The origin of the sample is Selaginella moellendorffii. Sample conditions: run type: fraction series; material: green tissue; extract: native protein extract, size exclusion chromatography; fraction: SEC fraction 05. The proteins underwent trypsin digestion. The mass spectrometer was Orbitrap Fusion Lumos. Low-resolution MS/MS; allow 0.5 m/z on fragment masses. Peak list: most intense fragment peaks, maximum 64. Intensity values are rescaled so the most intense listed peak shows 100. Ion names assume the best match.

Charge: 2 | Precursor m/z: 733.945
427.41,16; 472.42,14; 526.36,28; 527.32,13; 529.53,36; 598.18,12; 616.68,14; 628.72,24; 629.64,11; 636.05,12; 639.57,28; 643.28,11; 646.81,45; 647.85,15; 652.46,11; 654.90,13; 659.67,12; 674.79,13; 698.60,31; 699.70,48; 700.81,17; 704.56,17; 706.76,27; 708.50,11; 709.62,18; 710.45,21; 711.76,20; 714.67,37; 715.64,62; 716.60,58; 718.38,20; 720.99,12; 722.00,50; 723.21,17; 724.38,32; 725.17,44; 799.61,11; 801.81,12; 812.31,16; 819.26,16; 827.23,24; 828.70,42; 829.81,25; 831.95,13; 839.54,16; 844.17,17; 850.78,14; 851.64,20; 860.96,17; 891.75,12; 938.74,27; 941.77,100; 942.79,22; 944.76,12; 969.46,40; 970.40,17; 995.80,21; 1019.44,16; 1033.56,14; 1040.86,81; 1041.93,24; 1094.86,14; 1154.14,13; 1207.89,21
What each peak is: {"427.41": "b4", "472.42": "y4", "526.36": "b5", "527.32": "b5 isotope", "529.53": "y5", "628.72": "y6", "629.64": "y6 isotope", "639.57": "b6", "699.70": "y7", "700.81": "y7 isotope", "725.17": "p-H2O²⁺", "828.70": "y8", "829.81": "y8 isotope", "839.54": "b8", "938.74": "b9", "941.77": "y9", "942.79": "y9 isotope", "995.80": "b10", "1040.86": "y10", "1041.93": "y10 isotope", "1094.86": "b11", "1207.89": "b12"}
Candidates, best first:
#1 SPEIVLEAVGVLLK - 99%
PTMs: none
Calculated mass: 1465.8756 Da
Matched intensity: 43%
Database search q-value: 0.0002
Neutral mass: 1465.875 Da
Residues the ladder does not order: S1-I4, L13-K14